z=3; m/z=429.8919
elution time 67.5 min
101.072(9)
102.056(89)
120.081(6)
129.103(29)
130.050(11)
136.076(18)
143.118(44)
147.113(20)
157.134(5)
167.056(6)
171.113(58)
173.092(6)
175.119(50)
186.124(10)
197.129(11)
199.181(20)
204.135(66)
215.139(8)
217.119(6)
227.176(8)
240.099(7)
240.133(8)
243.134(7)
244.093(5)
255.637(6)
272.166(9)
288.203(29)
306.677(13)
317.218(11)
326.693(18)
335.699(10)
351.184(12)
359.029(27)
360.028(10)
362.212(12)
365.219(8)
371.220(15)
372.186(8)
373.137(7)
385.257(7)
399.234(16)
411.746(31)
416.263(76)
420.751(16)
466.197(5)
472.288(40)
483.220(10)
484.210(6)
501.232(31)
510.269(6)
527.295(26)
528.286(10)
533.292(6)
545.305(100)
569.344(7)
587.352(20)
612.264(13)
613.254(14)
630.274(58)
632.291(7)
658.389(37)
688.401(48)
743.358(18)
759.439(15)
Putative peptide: KENEELEQIR
ID confidence: 0.99
Also possible: none in contention
PTMs: none
Chemical formula: C53H90N16O21
Calculated monoisotopic mass: 1286.6466 Da
Precursor error: +5.6 ppm
Precursor neutral mass: 1286.654 Da
Order taken from the database: K1-N3
Labelled peaks:
101.072(9) Imm-Q
102.056(89) Imm-E
120.081(6) unknown
129.103(29) unknown
130.050(11) unknown
136.076(18) unknown
143.118(44) unknown
147.113(20) unknown
157.134(5) unknown
167.056(6) unknown
171.113(58) unknown
173.092(6) unknown
175.119(50) y(1)
186.124(10) unknown
197.129(11) unknown
199.181(20) unknown
204.135(66) unknown
215.139(8) unknown
217.119(6) unknown
227.176(8) unknown
240.099(7) unknown
240.133(8) b(2)-H2O
243.134(7) unknown
244.093(5) unknown
255.637(6) unknown
272.166(9) unknown
288.203(29) y(2)
306.677(13) unknown
317.218(11) unknown
326.693(18) unknown
335.699(10) unknown
351.184(12) unknown
359.029(27) unknown
360.028(10) unknown
362.212(12) unknown
365.219(8) unknown
371.220(15) unknown
372.186(8) b(3)
373.137(7) int(ENE)
385.257(7) unknown
399.234(16) y(3)-NH3
411.746(31) unknown
416.263(76) y(3)
420.751(16) unknown
466.197(5) unknown
472.288(40) unknown
483.220(10) b(4)-H2O
484.210(6) unknown
501.232(31) b(4)
510.269(6) unknown
527.295(26) y(4)-H2O
528.286(10) unknown
533.292(6) unknown
545.305(100) y(4)
569.344(7) unknown
587.352(20) unknown
612.264(13) b(5)-H2O
613.254(14) b(5)-NH3
630.274(58) b(5)
632.291(7) unknown
658.389(37) y(5)
688.401(48) unknown
743.358(18) b(6)
759.439(15) unknown

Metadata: Material from Caenorhabditis elegans was analysed. Sample conditions: fraction: gel slice 7. Proteins were subjected to digestion with trypsin. Tandem mass spectra were obtained on Q Exactive by means of HCD fragmentation.